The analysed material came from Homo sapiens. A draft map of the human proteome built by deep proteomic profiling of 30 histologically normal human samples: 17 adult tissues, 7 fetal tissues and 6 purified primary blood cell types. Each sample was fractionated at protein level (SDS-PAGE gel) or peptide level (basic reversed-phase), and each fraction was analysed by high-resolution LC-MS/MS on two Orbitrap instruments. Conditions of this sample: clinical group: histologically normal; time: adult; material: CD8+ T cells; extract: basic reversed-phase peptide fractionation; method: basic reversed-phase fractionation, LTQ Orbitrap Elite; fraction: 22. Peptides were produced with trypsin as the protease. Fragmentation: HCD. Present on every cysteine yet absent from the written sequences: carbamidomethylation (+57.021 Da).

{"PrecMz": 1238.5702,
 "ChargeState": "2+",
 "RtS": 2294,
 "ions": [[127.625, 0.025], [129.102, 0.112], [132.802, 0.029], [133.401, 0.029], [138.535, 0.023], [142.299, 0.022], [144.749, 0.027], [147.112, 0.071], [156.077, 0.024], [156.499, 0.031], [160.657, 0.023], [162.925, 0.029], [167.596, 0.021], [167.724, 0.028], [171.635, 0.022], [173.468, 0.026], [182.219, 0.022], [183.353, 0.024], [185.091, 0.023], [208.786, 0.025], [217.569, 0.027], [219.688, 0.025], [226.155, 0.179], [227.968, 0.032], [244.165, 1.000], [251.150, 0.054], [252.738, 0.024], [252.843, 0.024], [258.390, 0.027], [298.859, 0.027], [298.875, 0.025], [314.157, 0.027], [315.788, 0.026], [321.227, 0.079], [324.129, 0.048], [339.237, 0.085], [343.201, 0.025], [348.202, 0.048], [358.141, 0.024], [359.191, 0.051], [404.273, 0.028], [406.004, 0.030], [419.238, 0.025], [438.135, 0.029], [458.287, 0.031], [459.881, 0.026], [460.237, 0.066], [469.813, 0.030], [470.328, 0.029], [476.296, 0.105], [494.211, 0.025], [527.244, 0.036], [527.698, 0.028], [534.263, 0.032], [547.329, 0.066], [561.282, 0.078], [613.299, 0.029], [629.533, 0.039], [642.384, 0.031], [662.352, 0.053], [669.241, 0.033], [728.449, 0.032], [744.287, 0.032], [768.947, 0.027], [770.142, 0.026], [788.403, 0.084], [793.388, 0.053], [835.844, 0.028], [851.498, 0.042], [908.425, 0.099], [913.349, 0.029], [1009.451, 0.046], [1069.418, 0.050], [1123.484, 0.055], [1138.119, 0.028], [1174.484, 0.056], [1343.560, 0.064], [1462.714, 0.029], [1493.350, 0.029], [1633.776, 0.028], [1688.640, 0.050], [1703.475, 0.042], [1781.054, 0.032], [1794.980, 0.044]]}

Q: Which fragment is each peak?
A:
y_1 +K: 147.112
y_2 +P: 244.165
y_3 +D: 359.191
y_4 +T: 460.237
y_5 +T: 561.282
y_7 +NL: 788.403
b_2 +KP: 226.155
b_3 +L: 339.237
b_4 +H: 476.296
b_5 +A: 547.329
b_6 +D: 662.352
b_7 +M: 793.388
b_8 +D: 908.425
y_1-H2O: 129.102
b_3-H2O: 321.227
b_4-H2O: 458.287
b_15-H2O++: 835.844
LH internal: 251.150
HAD internal: 324.129
PLH internal: 348.202
PLHA internal: 419.238
PLHAD internal: 534.263

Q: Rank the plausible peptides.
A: KPLHADMDTNGYETDNLTTDPK
Estimated confidence: 98%

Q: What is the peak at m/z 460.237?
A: Ion y_4 is the peak at m/z 460.237: the last 4 residues (TDPK), charge 1+.